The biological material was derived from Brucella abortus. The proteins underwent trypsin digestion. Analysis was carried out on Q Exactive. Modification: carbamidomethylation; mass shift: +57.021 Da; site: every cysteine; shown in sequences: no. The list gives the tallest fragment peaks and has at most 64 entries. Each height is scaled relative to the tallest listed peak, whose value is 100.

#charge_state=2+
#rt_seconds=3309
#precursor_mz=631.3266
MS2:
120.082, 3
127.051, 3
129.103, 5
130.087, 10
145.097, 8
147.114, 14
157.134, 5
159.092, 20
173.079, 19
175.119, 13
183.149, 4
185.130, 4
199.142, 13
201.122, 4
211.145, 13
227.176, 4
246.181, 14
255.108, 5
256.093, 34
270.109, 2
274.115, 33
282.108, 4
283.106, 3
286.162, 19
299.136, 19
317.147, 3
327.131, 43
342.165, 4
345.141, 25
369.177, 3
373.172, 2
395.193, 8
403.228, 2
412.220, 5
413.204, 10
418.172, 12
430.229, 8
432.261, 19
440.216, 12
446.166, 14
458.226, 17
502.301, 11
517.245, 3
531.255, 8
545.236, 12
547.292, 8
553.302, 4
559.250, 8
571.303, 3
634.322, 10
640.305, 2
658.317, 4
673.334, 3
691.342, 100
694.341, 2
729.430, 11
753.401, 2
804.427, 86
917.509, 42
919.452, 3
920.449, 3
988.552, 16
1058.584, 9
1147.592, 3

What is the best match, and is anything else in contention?
GDTALLGSDWVK
Estimated probability: 0.99
Not ruled out: none

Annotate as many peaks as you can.
y6 691.34, y7 804.43, b4-H2O 327.13, y8 917.51, b3-H2O 256.09, b4 345.14, immonium W 159.09, y3 432.26, b5 458.23, y9 988.55, int GSDW 446.17, y1 147.11, y2 246.18, b5-H2O 440.22, y1-NH3 130.09, y5 634.32, a5 430.23, y4 547.29, int AL-CO 157.13, y1-H2O 129.10, b6-H2O 553.30, int LL 227.18, int AL 185.13, y6-H2O 673.33, a4 317.15, int LGSD 373.17

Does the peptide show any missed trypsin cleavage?
None.

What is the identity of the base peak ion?
m/z 691.342 represents y6, namely the last 6 residues (GSDWVK), charge 1+.

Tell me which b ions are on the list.
b4 and b5.